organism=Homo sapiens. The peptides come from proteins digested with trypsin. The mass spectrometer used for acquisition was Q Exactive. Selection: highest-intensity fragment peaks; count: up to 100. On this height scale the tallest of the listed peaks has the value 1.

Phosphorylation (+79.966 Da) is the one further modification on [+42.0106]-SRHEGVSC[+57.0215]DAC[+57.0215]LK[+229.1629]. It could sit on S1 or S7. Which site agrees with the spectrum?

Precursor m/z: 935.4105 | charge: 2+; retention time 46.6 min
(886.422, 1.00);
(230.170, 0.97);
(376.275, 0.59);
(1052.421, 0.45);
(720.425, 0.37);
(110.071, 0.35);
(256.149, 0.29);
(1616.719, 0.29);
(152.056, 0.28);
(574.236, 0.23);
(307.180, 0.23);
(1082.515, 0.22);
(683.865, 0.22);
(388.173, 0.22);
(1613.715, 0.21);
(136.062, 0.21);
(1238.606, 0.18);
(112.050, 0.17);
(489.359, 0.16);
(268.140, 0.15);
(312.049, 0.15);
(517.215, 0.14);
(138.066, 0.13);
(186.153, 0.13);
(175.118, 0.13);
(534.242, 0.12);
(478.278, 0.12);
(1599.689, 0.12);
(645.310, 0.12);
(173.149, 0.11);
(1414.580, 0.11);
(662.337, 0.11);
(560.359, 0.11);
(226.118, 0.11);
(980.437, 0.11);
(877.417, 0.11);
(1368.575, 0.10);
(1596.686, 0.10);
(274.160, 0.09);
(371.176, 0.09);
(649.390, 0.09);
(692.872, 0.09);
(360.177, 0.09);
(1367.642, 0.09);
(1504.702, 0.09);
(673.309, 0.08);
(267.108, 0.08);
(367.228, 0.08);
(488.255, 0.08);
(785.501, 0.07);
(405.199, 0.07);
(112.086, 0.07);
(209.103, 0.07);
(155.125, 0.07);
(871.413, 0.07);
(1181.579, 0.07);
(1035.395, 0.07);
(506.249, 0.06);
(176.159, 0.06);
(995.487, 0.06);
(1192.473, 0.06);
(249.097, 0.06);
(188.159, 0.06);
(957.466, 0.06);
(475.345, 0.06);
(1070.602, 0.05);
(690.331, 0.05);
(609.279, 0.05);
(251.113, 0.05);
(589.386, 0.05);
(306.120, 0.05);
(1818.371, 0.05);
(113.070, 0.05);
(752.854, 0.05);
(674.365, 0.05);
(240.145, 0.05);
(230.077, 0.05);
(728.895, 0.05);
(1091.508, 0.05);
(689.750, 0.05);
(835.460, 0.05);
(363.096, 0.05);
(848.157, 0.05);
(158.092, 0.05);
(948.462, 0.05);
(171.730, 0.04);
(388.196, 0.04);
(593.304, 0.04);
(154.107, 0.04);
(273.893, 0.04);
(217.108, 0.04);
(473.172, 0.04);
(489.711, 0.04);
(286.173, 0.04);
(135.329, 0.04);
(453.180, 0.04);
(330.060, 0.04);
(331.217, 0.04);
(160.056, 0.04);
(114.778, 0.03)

Looking at y7 at 1082.515, y9 at 1238.606 and y10 at 1367.642, the match is with S1, not with S7. So it is S1: [+42.0106]-S[+79.9663]RHEGVSC[+57.0215]DAC[+57.0215]LK[+229.1629].

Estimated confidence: 99%
Interpreted peaks: immonium H (110.071); immonium R-NH3 (112.086); cleaved tag (230.170); b2-H3PO4 (268.140); int SC[+57.0215]D (363.096); y1 (376.275); b3-H3PO4 (405.199); y2 (489.359); b4-H3PO4 (534.242); y3 (649.390); b6-H3PO4 (690.331); y4 (720.425); y11 2+ (752.854); y5 (835.460); prec-H3PO4 2+ (886.422); y6 (995.487); b9-H3PO4 (1052.421); y7 (1082.515); y8 (1181.579); y9 (1238.606); y10 (1367.642); y11 (1504.702)